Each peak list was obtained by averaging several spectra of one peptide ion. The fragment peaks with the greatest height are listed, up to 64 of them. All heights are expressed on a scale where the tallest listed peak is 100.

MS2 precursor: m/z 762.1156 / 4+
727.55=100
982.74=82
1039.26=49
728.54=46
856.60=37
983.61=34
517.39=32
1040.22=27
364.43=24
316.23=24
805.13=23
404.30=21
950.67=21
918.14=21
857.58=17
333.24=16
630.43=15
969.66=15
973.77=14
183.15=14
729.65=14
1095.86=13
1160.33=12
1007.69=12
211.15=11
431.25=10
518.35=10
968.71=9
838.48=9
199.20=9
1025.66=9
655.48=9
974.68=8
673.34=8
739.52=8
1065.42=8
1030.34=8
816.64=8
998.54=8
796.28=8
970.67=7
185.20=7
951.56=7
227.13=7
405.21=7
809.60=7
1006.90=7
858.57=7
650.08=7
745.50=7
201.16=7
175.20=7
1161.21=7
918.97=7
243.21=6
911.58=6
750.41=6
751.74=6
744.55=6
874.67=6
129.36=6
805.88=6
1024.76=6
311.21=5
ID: GC(cam)DGVIHTASPM(ox)HDNPEEIIEPIIAGTR, 0.99
PTMs: carbamidomethylation on C2 and oxidation on M12 | Elemental formula: C128H205N37O45S2 | Intensity explained: 59% | Backbone bonds with an ion: 13 of 27 | Order not fixed by the main ion series: G1-A9, P11-N15, P16-E17, G26-T27
Fragment matches:
175.20 → y1
333.24 → y3
364.43 → y7 2+
404.30 → y4
405.21 → y4 isotope
517.39 → y5
518.35 → y5 isotope
630.43 → y6
655.48 → b18 3+
727.55 → y7
728.54 → y7 isotope
805.13 → b15 2+
856.60 → y8
857.58 → y8 isotope
911.58 → b9
918.14 → b17 2+
969.66 → y9
970.67 → y9 isotope
982.74 → b18 2+
998.54 → b10
1024.76 → y18 2+
1039.26 → b19 2+
1095.86 → b20 2+
1160.33 → b21 2+

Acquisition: The analysed material came from Zea mays. Fragmentation by HCD. Fragment tolerance: 0.5 m/z.